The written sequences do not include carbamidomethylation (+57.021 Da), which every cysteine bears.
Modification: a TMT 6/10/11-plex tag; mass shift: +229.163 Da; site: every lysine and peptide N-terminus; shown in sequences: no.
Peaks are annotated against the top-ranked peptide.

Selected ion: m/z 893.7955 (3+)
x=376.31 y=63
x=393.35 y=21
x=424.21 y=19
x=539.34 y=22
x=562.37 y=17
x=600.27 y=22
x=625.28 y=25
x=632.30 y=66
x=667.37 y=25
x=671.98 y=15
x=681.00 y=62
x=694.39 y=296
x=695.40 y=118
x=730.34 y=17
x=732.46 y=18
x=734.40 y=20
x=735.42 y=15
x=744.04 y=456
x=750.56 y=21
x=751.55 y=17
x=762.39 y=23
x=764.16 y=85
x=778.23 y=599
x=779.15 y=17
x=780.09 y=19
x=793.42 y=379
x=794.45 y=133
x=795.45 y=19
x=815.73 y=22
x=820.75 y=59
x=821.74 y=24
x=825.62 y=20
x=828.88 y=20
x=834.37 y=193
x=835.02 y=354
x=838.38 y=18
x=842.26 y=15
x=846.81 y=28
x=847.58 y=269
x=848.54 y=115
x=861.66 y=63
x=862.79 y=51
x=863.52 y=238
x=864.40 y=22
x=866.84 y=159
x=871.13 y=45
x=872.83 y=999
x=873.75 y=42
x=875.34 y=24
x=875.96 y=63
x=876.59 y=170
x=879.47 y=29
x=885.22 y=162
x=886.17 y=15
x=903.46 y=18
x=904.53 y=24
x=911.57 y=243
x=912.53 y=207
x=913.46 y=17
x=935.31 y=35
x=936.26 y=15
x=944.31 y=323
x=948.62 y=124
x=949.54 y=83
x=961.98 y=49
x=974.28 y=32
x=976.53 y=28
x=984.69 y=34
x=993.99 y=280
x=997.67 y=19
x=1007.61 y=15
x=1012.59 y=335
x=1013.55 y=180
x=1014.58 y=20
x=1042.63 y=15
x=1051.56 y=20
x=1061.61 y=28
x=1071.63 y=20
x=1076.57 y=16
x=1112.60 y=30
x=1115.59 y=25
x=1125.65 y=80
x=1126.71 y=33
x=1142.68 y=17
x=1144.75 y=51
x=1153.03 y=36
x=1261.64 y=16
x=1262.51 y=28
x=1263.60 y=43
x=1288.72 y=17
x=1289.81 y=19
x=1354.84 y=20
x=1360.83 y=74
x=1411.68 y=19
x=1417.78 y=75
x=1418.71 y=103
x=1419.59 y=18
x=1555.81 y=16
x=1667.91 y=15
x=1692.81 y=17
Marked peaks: {"376.31": "y1 +K", "539.34": "y2 +Y", "667.37": "y3 +Q", "911.57": "y5 +PM(+15.99)", "1012.59": "y6 +T", "1125.65": "y7 +I", "944.31": "y14²⁺", "993.99": "y15²⁺ +V", "393.35": "b1 +Y", "694.39": "b3 +WD", "793.42": "b4 +V", "1288.72": "b9", "1417.78": "b10 +E", "778.23": "b11²⁺ +H", "1667.91": "b12 +I", "834.37": "b12²⁺", "885.22": "b13²⁺ +T", "984.69": "y15-H2O²⁺", "875.96": "b13-H2O²⁺", "695.40": "b3 M+1", "794.45": "b4 M+1", "1013.55": "y6 M+1", "1126.71": "y7 M+1"}
Likeliest peptide: YWDVPPPGFEHITPM(+15.99)QYK
P(correct): 99%
Molecular formula: C122[13C]8H185N25[15N]2O32S
Calculated monoisotopic mass: 2678.3609 Da
Matched intensity: 42%
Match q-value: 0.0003
Organism: Homo sapiens
Precursor neutral mass: 2678.365 Da
Residues the ladder does not order: W2-D3, P5-F9, P14-M15

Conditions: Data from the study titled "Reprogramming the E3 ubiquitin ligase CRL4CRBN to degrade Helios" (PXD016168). The sample was obtained from Homo sapiens. Experimental condition: run type: fraction series; strain: Jurkat; material: cells; health: T-cell acute lymphoblastic leukemia cell line; time: 4 hours; tmt channels: vehicle (DMSO) x3, ALV1 1 µM, ALV2 1 µM; fraction: 14. The enzyme used for digestion was trypsin. Fragmentation was carried out by CID, with Orbitrap Fusion Lumos as the instrument. Fragment masses are of low resolution, good to about 0.5 m/z.